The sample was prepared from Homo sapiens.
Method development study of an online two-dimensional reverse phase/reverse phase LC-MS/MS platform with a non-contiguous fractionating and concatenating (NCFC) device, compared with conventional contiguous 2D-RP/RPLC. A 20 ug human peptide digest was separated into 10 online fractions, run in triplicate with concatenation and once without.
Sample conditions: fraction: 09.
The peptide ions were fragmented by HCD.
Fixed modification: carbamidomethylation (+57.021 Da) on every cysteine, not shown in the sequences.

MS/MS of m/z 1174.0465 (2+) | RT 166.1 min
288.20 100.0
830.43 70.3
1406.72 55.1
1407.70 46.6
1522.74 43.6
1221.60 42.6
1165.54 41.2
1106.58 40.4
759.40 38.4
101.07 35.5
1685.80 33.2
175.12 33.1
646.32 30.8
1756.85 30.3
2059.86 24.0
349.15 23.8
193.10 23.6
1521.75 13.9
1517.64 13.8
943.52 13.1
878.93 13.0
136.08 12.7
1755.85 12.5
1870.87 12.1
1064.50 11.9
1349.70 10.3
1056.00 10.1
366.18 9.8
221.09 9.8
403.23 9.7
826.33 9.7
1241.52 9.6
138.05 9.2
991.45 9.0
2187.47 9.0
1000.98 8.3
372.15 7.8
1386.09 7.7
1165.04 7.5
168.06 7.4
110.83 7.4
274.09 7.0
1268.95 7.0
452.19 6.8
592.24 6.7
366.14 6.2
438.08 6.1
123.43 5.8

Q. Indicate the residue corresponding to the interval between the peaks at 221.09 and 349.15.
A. The step is 128.06; glutamine (Q) has residue mass 128.06 and matches it.

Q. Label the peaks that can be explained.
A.
imm Q 101.07
imm Y 136.08
y1 175.12
a2 193.10
b2 221.09
y2 288.20
b3 349.15
internal QQD 372.15
y3 403.23
b5 592.24
y5 646.32
y6 759.40
b7 826.33
y7 830.43
y8 943.52
y17-NH3²⁺ 991.45
y9 1106.58
precursor-H2O²⁺ 1165.04
precursor-NH3²⁺ 1165.54
y10 1221.60
b11 1241.52
y11 1349.70
y12 1406.72
b13 1517.64
y13 1521.75
y15 1755.85
y16 1870.87
b18 2059.86

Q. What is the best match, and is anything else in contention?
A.
- GYQQDAYDGKDYIALNEDLR (firm)